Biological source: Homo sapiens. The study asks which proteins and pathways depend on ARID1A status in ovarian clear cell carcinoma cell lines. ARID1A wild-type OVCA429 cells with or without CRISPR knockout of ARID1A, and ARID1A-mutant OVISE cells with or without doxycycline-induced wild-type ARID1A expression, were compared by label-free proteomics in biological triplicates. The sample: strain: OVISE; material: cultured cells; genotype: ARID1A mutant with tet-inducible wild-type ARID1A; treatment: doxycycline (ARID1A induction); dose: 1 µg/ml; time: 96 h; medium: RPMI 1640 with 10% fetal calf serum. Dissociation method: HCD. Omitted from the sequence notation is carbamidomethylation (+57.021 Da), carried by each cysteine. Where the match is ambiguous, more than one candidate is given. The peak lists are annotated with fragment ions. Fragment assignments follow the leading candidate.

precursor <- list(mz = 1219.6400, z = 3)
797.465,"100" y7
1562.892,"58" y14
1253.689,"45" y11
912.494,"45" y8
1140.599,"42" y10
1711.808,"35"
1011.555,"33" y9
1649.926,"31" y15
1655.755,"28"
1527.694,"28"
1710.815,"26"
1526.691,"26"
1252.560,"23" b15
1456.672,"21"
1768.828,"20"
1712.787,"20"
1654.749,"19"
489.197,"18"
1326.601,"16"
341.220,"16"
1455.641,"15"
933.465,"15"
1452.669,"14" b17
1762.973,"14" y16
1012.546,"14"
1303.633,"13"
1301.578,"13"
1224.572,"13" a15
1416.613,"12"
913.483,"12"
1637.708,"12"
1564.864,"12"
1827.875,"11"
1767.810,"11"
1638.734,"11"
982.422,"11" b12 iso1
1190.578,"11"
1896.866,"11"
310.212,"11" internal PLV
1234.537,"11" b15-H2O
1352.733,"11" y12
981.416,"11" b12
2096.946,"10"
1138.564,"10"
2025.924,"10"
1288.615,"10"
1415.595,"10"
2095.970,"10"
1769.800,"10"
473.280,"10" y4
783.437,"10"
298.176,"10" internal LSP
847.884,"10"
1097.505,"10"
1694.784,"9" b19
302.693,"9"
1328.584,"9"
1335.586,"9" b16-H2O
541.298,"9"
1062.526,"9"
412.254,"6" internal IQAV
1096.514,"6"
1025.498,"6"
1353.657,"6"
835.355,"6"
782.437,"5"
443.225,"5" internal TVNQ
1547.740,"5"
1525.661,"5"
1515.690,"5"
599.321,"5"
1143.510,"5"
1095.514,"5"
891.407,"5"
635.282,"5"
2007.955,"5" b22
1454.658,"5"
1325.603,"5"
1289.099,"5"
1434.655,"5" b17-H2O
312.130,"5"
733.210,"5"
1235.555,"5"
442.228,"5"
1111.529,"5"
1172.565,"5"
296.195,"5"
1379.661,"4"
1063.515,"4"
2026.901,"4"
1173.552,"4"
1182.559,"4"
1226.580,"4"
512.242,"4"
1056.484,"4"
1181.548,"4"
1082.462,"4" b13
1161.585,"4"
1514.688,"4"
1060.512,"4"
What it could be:
  GGYGGASGM(ox)GGITAVTVNQSLLSPLVLEVDPNIQAVR	strong, 90%
PTMs: oxidation on M9; Molecular formula: C158H262N44O53S; Precursor error: +2.8 ppm; Intensity explained: 42%; Cleavages seen: 15 of 36; Order taken from the database: G1-I12, A14-V15, T16-V17, N18-Q19, S20-L21, P24-L25, P31-I33, Q34-R37